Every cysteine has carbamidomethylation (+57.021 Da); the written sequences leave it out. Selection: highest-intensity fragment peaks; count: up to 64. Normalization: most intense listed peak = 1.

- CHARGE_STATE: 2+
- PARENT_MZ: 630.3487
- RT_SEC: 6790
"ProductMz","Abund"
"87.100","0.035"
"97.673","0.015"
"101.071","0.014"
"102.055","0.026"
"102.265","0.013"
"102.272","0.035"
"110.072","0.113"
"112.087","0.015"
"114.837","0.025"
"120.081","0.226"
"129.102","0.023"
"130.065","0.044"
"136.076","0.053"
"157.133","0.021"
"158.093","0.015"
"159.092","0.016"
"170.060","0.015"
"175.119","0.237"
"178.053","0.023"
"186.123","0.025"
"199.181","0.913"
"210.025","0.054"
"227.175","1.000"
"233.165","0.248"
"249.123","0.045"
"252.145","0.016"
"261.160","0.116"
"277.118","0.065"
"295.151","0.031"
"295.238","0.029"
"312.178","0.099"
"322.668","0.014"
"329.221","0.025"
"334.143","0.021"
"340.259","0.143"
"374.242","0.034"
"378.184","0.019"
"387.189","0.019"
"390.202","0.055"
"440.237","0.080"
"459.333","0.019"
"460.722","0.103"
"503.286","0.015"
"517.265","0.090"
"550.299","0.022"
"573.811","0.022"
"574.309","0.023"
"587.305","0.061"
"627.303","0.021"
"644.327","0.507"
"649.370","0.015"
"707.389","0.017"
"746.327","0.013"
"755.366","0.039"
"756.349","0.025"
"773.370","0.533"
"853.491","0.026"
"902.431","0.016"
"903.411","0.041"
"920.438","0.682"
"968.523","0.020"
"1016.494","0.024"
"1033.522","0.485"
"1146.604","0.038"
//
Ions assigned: 175.12 (y1), 312.18 (y2), 440.24 (y3), 587.31 (y4), 644.33 (y5), 322.67 (y5²⁺), 773.37 (y6), 387.19 (y6²⁺), 920.44 (y7), 460.72 (y7²⁺), 1033.52 (y8), 517.27 (y8²⁺), 1146.60 (y9), 573.81 (y9²⁺), 227.18 (b2), 340.26 (b3), 158.09 (y1-NH3), 295.15 (y2-NH3), 627.30 (y5-NH3), 755.37 (y6-H2O), 756.35 (y6-NH3), 378.18 (y6-H2O²⁺), 902.43 (y7-H2O), 903.41 (y7-NH3), 1016.49 (y8-NH3), 199.18 (a2), 233.17 (internal-LF-CO), 249.12 (internal-FE-CO), 261.16 (internal-LF), 277.12 (internal-FE), 374.24 (internal-LLF), 390.20 (internal-LFE), 503.29 (internal-LLFE), 101.07 (imm(Q)), 102.06 (imm(E)), 110.07 (imm(H)), 112.09 (imm(R-NH3)), 120.08 (imm(F)), 574.31 (y9²⁺ M+1)
Top hit: LLLFEGFQHR
Assignment confidence: very high
Alternative assignments: n/a
Molecular formula: C60H90N16O14
Error: +0.5 ppm
Matched intensity: 91%
Bonds covered: 9 of 9
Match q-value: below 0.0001
Neutral mass: 1258.683 Da
Order taken from the database: none

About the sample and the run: The study covers Leishmania tarentolae and Trypanosoma cruzi cruzi. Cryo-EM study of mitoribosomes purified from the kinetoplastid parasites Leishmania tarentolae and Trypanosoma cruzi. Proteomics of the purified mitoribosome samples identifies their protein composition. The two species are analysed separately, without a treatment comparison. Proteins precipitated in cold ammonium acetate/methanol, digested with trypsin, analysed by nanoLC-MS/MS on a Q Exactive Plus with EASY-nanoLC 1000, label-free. The sample was digested using trypsin. Peptide fragmentation: HCD.